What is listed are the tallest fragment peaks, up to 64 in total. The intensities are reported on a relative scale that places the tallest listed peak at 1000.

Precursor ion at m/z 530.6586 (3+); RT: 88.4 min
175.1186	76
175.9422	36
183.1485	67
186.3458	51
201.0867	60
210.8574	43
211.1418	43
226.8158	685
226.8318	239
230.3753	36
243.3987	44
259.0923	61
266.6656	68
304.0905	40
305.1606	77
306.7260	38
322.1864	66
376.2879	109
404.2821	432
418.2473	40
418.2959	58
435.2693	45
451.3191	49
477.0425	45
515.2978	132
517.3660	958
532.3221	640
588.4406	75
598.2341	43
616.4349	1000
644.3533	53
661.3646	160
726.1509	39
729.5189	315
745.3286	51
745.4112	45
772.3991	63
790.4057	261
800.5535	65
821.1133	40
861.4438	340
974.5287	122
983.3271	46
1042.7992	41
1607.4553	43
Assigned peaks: y1 +R (175.1186), y2 +F (322.1864), y3 +I (435.2693), y4 +P (532.3221), y4++ (266.6656), y5 +E (661.3646), y6 +E (790.4057), y7 +A (861.4438), y8 +L (974.5287), b1 +[TMTpro]-V (404.2821), b2 +L (517.3660), b3 +V (616.4349), b4 +L (729.5189), b5 +A (800.5535), y2-NH3 (305.1606), y3-NH3 (418.2473), y4-NH3 (515.2978), y6-H2O (772.3991), a1 (376.2879), a3 (588.4406), int. PI-CO (183.1485), int. AE (201.0867), int. PI (211.1418), int. EE (259.0923)
Shortlist:
  [TMTpro]-VLVLAEEPIFR (confidence 0.99)
Formula: C69[13C]7H125N15[15N]2O19
Explained intensity: 75%
Bond coverage: 10 of 10
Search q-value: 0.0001
Protein's organism: Bdellovibrio bacteriovorus
Neutral mass: 1588.954 Da
Order not fixed by the main ion series: none

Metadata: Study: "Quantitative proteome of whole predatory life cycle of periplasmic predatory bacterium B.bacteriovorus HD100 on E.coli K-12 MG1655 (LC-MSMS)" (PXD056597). Species sampled: Bdellovibrio bacteriovorus HD100. Enzymatic digestion was performed using trypsin. Spectrometer: Orbitrap Fusion Lumos.